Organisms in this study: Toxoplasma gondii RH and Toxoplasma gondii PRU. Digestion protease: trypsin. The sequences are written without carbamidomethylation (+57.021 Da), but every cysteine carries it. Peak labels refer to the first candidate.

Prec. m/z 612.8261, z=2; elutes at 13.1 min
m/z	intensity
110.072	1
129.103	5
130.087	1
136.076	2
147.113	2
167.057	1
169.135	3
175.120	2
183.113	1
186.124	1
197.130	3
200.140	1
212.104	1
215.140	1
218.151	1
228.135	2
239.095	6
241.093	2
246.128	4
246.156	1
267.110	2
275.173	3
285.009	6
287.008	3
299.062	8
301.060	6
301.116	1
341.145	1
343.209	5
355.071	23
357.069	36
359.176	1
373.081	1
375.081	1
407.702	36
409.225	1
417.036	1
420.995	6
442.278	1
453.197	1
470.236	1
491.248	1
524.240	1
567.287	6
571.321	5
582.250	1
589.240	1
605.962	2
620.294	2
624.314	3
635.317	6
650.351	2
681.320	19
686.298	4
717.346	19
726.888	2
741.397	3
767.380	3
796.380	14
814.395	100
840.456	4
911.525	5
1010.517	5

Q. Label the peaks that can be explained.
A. 147.113 is y1 +K, 491.248 is y5, 620.294 is y6 +E, 717.346 is y7 +P, 359.176 is y7^2, 814.395 is y8 +P, 407.702 is y8^2, 1010.517 is y10 +PV, 215.140 is b2 +LT, 129.103 is y1-18, 130.087 is y1-17, 186.124 is y2-18, 796.380 is y8-18, 197.130 is b2-18, 453.197 is internal PPEE, 524.240 is internal PPEEA

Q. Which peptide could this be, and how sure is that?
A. LTPVPPEEASGK - very high, 99%

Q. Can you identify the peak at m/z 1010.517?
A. Ion: y10. m/z: 1010.517. Corresponds to the last 10 residues (PVPPEEASGK), charge 1+.

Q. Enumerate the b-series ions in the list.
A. b2.

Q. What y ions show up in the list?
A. y1, y5, y6, y7, y8 and y10.

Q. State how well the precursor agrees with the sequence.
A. The expected m/z is 612.8272, making the error -1.7 ppm.